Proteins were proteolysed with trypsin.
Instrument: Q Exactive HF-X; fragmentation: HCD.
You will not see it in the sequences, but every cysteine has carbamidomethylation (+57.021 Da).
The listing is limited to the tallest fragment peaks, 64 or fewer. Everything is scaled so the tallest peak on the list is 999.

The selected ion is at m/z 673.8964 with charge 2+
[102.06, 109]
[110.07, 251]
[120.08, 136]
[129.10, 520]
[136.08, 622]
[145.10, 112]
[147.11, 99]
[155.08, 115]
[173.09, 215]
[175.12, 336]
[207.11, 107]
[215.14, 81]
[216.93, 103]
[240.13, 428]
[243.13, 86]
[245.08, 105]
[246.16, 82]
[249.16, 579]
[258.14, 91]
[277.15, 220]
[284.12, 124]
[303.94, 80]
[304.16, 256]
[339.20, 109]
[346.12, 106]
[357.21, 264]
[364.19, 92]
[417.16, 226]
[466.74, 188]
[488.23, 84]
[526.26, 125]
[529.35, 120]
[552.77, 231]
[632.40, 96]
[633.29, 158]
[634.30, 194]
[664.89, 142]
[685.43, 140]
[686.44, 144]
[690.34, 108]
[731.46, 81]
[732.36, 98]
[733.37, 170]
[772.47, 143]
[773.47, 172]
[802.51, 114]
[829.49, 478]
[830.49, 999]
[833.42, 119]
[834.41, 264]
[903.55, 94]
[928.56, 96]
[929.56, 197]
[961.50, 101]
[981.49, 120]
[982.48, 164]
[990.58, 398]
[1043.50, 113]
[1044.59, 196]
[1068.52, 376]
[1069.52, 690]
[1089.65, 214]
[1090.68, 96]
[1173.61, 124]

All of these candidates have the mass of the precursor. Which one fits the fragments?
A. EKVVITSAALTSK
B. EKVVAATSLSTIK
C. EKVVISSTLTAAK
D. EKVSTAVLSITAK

Answer: D

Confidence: 99%
Annotation: 102.06 a1, 129.10 y1-H2O, 147.11 y1, 240.13 b2-H2O, 258.14 b2, 339.20 b3-H2O, 357.21 b3, 632.40 y6, 664.89 precursor-H2O^2, 731.46 y7, 802.51 y8, 903.55 y9, 990.58 y10, 1089.65 y11
Likely also present: ATEDVGSGVALVAR, charge 2, m/z 672.86; its peaks: 173.09 b2, 175.12 y1, 246.16 y2, 417.16 b4, 529.35 y5, 685.43 y7, 772.47 y8, 829.49 y9, 928.56 y10